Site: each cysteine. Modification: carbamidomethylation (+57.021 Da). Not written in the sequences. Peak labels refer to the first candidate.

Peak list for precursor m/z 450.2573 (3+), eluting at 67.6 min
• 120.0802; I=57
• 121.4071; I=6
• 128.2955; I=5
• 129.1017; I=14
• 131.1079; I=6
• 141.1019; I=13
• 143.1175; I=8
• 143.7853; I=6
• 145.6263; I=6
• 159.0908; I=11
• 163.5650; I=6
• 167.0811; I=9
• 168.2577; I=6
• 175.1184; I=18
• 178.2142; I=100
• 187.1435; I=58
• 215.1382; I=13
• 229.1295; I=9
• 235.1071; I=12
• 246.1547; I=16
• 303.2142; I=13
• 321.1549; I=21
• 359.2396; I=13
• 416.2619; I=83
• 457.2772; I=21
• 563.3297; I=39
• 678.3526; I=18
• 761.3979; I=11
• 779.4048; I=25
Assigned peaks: y1 = 175.1184, y2 = 246.1547, y3 = 359.2396, y4 = 416.2619, y5 = 563.3297, y6 = 678.3526, y7 = 779.4048, b2 = 215.1382, b3 = 457.2772, y2-NH3 = 229.1295, y7-H2O = 761.3979, a2 = 187.1435, imm F = 120.0802
Assignment: TLK(+114.04)ITDFGLAR
Assignment confidence: 0.99
Molecular formula: C60H101N17O18; Calculated mass: 1347.7510 Da; Bonds covered: 9 of 10; Measured neutral mass: 1347.750 Da

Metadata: This sample is of Homo sapiens origin. Sample conditions: strain: HEK293T; material: cells; genotype: mysterin wild type overexpression; extract: K-ε-GG ubiquitin remnant peptide enrichment. Protein cleavage by trypsin. The instrument in this experiment was Orbitrap Fusion Lumos; ions were fragmented by HCD.